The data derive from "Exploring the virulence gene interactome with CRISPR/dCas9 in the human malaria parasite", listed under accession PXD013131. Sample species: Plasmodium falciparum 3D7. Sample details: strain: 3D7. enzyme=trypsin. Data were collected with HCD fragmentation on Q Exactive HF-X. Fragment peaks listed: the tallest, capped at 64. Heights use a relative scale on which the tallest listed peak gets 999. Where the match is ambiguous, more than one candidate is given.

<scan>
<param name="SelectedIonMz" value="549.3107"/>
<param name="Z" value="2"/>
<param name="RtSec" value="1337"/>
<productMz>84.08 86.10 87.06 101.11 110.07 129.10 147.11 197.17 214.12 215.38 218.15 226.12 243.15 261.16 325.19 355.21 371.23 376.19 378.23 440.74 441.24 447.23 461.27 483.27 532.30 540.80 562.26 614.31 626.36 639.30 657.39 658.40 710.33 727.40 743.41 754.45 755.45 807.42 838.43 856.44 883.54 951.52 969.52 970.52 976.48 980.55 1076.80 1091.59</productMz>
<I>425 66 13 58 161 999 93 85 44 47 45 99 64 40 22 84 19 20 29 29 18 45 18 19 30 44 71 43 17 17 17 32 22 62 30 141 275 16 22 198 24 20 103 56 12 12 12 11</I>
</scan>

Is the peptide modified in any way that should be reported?
No modifications to list.

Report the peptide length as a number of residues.
Peptide length = 9 residues.

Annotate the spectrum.
147.11 y1 +K
218.15 y2 +A
355.21 y3 +H
483.27 y4 +Q
614.31 y5 +M
727.40 y6 +L
856.44 y7 +E
969.52 y8 +I
371.23 b3 +KIE
743.41 b6 +LMQ
440.74 b7^2+ +H
951.52 b8 +A
129.10 y1-H2O
838.43 y7-H2O
101.11 a1
540.80 parent-NH3^2+
84.08 imm(K-NH3)
86.10 imm(L/I)
110.07 imm(H)

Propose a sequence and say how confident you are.
KIELMQHAK
Confidence: 0.99
Lower-ranked matches: nothing close

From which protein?
Large ribosomal subunit protein eL43 (RPL37A, O96184), residues 28 to 36.

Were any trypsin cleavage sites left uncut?
1 found, after K1.

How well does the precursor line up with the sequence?
Referenced to the computed m/z of 549.3104, the error is +0.5 ppm.

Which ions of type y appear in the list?
y1, y2, y3, y4, y5, y6, y7 and y8.